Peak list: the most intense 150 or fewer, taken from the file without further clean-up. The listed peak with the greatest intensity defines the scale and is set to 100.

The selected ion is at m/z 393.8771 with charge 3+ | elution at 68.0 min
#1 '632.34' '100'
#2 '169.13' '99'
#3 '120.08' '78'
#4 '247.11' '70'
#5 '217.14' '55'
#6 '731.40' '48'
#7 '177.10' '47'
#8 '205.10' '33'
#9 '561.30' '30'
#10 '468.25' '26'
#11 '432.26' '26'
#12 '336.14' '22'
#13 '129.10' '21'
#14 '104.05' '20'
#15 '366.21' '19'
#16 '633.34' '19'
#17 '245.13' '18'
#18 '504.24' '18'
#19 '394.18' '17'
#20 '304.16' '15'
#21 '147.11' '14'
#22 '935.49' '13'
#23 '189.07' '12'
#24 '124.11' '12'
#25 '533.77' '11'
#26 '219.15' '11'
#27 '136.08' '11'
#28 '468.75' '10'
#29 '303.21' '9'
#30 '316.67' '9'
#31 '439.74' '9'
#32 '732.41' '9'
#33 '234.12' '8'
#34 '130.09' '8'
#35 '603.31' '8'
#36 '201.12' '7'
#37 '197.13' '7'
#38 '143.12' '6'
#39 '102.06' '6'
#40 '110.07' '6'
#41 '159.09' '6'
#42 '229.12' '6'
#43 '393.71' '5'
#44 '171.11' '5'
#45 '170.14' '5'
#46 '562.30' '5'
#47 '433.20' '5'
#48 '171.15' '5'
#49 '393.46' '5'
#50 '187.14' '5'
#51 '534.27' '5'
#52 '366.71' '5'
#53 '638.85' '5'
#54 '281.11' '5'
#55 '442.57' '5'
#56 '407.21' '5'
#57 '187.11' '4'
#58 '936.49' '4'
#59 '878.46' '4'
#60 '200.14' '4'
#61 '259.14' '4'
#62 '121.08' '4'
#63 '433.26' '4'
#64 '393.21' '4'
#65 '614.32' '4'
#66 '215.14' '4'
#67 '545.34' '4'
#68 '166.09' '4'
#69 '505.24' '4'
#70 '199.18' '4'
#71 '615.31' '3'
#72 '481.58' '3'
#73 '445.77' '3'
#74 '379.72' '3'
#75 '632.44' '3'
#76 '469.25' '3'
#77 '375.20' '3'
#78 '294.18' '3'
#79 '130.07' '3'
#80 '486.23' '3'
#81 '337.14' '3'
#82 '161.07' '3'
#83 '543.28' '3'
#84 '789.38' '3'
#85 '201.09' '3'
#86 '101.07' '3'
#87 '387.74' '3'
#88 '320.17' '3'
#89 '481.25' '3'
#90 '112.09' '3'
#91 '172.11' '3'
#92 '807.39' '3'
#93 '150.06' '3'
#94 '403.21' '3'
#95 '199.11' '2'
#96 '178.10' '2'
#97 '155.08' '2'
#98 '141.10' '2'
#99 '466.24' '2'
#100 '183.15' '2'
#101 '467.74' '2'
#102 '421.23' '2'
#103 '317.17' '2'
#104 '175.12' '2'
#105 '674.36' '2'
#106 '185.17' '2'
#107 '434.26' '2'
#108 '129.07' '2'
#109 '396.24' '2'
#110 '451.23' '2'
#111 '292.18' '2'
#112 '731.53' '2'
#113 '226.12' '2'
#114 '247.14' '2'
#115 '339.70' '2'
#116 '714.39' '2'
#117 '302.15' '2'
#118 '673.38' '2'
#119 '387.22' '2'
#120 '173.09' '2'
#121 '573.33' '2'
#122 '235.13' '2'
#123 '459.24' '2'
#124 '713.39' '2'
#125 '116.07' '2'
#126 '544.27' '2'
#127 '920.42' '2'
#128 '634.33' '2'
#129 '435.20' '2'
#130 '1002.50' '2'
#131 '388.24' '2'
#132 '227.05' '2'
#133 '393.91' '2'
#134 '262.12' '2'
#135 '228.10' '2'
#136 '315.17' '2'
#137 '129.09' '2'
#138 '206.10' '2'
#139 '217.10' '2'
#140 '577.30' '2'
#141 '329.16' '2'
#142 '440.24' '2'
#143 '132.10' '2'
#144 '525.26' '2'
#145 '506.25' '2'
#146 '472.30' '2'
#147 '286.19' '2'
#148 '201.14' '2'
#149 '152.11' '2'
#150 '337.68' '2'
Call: LMGFVAEERK
ID confidence: 0.99
Elemental formula: C52H86N14O15S
Monoisotopic mass: 1178.6118 Da
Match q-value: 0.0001
Protein: Uracil-DNA glycosylase (UNG, P13051)
Precursor neutral mass: 1178.609 Da
Residues whose order the peaks leave open: none
Assigned peaks: {"102.06": "imm E", "104.05": "imm M", "112.09": "imm R-NH3", "120.08": "imm F", "121.08": "imm F M+1", "129.10": "y1-H2O", "130.09": "y1-NH3", "143.12": "internal-VA-CO", "147.11": "y1", "152.11": "y2 2+", "161.07": "internal-MG-CO", "171.11": "internal-VA", "173.09": "internal-AE-CO", "177.10": "internal-GF-CO", "178.10": "internal-GF-CO M+1", "189.07": "internal-MG", "201.09": "internal-AE", "205.10": "internal-GF", "206.10": "internal-GF M+1", "217.14": "a2", "219.15": "internal-FV-CO", "245.13": "b2", "247.14": "internal-FV", "286.19": "y2-NH3", "302.15": "b3", "303.21": "y2", "304.16": "internal-GFV", "316.67": "y5 2+", "317.17": "y5 2+ M+1", "336.14": "internal-MGF", "337.14": "internal-MGF M+1", "366.21": "y6 2+", "366.71": "y6 2+ M+1", "375.20": "internal-GFVA", "432.26": "y3", "433.26": "y3 M+1", "434.26": "y3 M+2", "439.74": "y7 2+", "440.24": "y7 2+ M+1", "459.24": "y8-H2O 2+", "468.25": "y8 2+", "468.75": "y8 2+ M+1", "469.25": "y8 2+ M+2", "486.23": "internal-AEER", "525.26": "y9-NH3 2+", "533.77": "y9 2+", "534.27": "y9 2+ M+1", "543.28": "y4-H2O", "544.27": "y4-NH3", "561.30": "y4", "562.30": "y4 M+1", "614.32": "y5-H2O", "615.31": "y5-NH3", "632.34": "y5", "633.34": "y5 M+1", "713.39": "y6-H2O", "731.40": "y6", "732.41": "y6 M+1", "878.46": "y7", "935.49": "y8", "936.49": "y8 M+1"}

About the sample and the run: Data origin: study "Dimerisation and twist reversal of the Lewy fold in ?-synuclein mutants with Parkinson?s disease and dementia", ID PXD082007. The sample was obtained from Homo sapiens. Sample conditions: material: brain; extract: sarkosyl-insoluble fraction; method: label-free LC-MS/MS, Q Exactive Plus. The digesting enzyme was trypsin. Acquired with HCD fragmentation.